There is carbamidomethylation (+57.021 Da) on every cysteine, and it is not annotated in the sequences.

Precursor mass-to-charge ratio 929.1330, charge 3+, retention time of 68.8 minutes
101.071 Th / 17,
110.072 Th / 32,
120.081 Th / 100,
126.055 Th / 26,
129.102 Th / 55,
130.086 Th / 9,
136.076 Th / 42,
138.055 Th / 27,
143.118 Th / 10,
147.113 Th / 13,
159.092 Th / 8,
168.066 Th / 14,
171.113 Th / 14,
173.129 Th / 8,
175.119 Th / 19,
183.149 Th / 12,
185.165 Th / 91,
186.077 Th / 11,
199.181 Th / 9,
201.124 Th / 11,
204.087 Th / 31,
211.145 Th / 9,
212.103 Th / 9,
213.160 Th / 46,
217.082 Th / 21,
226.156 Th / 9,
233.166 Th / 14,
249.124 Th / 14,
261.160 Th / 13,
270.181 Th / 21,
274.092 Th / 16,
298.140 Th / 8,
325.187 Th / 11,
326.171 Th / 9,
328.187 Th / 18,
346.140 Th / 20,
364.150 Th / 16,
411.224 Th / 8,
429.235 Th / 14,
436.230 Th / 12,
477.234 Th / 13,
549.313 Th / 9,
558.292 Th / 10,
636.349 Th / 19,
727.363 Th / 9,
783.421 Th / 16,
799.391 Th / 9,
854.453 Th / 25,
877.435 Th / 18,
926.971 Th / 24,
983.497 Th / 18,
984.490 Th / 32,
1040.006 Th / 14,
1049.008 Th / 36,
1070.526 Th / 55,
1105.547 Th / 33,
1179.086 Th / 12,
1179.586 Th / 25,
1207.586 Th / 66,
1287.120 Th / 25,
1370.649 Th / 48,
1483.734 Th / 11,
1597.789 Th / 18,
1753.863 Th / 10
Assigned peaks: 110.072 imm. H, 120.081 imm. F, 136.076 imm. Y, 173.129 int SI-CO, 175.119 y1, 185.165 a2, 201.124 int SI, 213.160 b2, 217.082 int DT, 233.166 int FL-CO, 249.124 int TF, 261.160 int FL, 328.187 b3, 346.140 int DTF-H2O, 364.150 int DTF, 411.224 b4-H2O, 429.235 b4, 436.230 y3, 477.234 int DTFL, 549.313 y4, 558.292 b5-H2O, 636.349 y5, 783.421 y6, 799.391 y13++, 854.453 y7, 877.435 y14++, 926.971 y15++, 983.497 y8, 984.490 y16++, 1040.006 y17-H2O++, 1049.008 y17++, 1070.526 y9, 1105.547 y18++, 1179.086 y19++, 1179.586 y19++ 13C, 1207.586 y10, 1287.120 y21++, 1370.649 y11, 1483.734 y12, 1597.789 y13, 1753.863 y14
Proposed sequence: LVDTFLEDVK(+27.99)NLYHSEAFSINFR
Conf.: strong
Chemical formula: C128H189N31O39 | Bond coverage: 20 of 22 | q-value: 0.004 | Protein match: Alpha-1-antiproteinase (SERPINA1, P34955) | Location: 148-170 | Taxon: Bos taurus | Observed mass: 2784.377 Da | Stretches of unproven order: L1-V2, N21-F22

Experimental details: The study's record names Homo sapiens and Mycobacterium tuberculosis H37Rv. EBC lyophilised; 35 µg protein in 5% SDS, TCEP/chloroacetamide, S-Trap trypsin digestion; nanoLC C18 50 cm, 60 min gradient, Q Exactive HF-X DDA top12 HCD; Mascot search against human and M. tuberculosis H37Rv. Conditions of this sample: material: exhaled breath condensate; extract: total protein, trypsin digest. The protease used was trypsin. The data come from Q Exactive HF-X.